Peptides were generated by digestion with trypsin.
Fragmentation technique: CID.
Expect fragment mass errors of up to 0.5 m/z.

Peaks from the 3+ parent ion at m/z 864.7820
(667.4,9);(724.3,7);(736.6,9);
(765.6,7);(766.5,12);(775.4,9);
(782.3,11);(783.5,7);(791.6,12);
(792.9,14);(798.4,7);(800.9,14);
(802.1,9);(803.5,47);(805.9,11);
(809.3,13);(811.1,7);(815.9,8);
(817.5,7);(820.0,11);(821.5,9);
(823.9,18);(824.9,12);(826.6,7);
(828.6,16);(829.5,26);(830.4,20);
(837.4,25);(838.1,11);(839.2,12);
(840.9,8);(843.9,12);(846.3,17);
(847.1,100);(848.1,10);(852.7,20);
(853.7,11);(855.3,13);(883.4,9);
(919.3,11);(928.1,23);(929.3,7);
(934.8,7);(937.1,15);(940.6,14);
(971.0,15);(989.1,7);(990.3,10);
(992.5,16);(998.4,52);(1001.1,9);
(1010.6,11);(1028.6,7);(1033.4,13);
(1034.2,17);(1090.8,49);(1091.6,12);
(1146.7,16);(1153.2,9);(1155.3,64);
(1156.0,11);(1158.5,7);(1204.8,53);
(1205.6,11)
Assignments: 992.5 = y8; 940.6 = y16²⁺; 998.4 = y17²⁺ +D; 1033.4 = y18²⁺ +A; 1090.8 = y19²⁺ +N; 1155.3 = y20²⁺ +E; 1204.8 = y21²⁺ +V; 803.5 = y21³⁺; 667.4 = b12²⁺; 765.6 = b14²⁺ +PV; 989.1 = y17-H2O²⁺
Peptide: ALVENADDFSDRPVAPFLVFLEK
How sure: very strong, 99%
Other possibilities: nothing close
Modifications: none
Formula: C120H182N28O36
Monoisotopic mass: 2591.3272 Da
Intensity explained: 31%
Residues the ladder does not order: A1-L2, D8-R12, P13-V14, P16-K23